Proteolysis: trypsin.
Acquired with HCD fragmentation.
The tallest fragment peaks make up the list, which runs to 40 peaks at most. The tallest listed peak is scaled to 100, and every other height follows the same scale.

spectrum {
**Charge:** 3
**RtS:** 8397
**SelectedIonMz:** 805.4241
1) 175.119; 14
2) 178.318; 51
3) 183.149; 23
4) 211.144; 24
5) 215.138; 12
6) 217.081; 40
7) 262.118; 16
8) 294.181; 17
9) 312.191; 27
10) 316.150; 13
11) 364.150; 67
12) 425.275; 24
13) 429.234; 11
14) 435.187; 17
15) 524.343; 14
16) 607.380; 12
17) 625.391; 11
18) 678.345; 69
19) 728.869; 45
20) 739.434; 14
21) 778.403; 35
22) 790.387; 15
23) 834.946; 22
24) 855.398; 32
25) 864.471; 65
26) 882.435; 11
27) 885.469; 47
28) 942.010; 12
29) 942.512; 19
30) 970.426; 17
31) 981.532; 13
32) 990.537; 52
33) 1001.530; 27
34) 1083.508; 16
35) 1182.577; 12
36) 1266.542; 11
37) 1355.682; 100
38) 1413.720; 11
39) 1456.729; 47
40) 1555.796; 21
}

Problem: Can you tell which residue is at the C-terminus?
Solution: Arginine [R].

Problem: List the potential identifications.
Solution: TDFAPLTLVTPQEHPFAQFVR
Reliability: 99%

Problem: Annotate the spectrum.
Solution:
y11+: 1355.682
y11++: 678.345
b3+: 364.150
y7+: 864.471
y17++: 990.537
y12+: 1456.729
y15++: 885.469
y12++: 728.869
b2+: 217.081
y13++: 778.403
y8+: 1001.530
int. PLT: 312.191
int. PL: 211.144
int. PLTL: 425.275
int. PL-CO: 183.149
y14++: 834.946
y13+: 1555.796
y16++ iso1: 942.512
b4+: 435.187
int. PLT-H2O: 294.181
int. PLTLV: 524.343
y1+: 175.119
y17-H2O++: 981.532
int. LT: 215.138
y16++: 942.010
b13+: 1413.720
int. PLTLVT: 625.391

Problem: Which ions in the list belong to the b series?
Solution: b2, b3, b4 and b13.

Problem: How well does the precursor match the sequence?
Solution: The deviation from the calculated m/z of 805.4216 is +3.1 ppm.

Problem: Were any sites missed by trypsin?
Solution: Missed cleavages: none.

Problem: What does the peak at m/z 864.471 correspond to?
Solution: You are looking at y7+ at m/z 864.471, which corresponds to the last 7 residues (PFAQFVR), charge 1+.